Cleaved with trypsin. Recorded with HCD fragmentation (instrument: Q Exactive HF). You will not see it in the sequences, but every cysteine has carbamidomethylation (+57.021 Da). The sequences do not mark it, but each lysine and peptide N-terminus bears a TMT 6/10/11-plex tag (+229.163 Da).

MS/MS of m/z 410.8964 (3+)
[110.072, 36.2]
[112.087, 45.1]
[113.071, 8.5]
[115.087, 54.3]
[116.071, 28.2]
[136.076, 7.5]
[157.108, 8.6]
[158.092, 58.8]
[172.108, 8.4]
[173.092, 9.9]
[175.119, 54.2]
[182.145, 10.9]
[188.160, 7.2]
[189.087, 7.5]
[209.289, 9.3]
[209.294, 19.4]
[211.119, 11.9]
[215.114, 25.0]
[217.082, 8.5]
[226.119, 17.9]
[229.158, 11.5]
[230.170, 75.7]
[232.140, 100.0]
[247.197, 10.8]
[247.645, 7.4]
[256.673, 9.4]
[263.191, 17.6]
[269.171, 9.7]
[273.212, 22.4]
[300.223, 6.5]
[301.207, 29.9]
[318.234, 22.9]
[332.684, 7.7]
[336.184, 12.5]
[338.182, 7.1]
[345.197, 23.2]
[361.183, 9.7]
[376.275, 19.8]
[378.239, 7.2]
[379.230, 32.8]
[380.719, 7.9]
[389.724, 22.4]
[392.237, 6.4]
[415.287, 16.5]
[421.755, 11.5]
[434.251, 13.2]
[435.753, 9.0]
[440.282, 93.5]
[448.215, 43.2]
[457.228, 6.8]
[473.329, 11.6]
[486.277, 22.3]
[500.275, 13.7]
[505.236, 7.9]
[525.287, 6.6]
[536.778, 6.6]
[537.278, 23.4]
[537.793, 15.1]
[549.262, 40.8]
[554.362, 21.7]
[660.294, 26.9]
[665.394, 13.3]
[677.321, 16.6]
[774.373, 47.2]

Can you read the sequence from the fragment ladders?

With m/z 410.8964 and charge 3+, the precursor has a neutral mass of 1229.667 Da.

y-ion series, C-terminus onward, starting at 19.018 (water plus a proton):
y1 175.119: +156.101 = R
y2 232.140: +57.021 = G
y3 361.183: +129.043 = E
y4 448.215: +87.032 = S
y5 549.262: +101.047 = T
y6 677.321: +128.059 = Q
y7 774.373: +97.052 = P
From the final y ion to the whole peptide (MH+): 456.30 = a mass that would fit A + R, or L/I + N, or Q + V, after taking off the terminal +229.16

b series (read from the N-terminus; start 1.007, a proton):
b1 301.207: +300.200 = A with the terminal +229.16
b3 554.362: +253.155 = a mass that would fit P + R

b 301.207 plus y 774.373 differs from the neutral mass plus two protons by 156.10 = R

The spectrum matches ARPQTSEGR, whose calculated mass is 1229.668 Da.

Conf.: 0.99
Annotation:
  175.119 y1
  232.140 y2
  361.183 y3
  448.215 y4
  549.262 y5
  677.321 y6
  774.373 y7
  301.207 b1
  229.158 b2^2
  554.362 b3
  392.237 b5^2
  435.753 b6^2
  500.275 b7^2
  157.108 y1-H2O
  158.092 y1-NH3
  215.114 y2-NH3
  660.294 y6-NH3
  457.228 y8-NH3^2
  440.282 b2-NH3
  269.171 b3-NH3^2
  665.394 b4-NH3
  273.212 a1
  189.087 internal-TS
  217.082 internal-SE
  226.119 internal-PQ
  112.087 Imm-R-NH3
  230.170 tag ion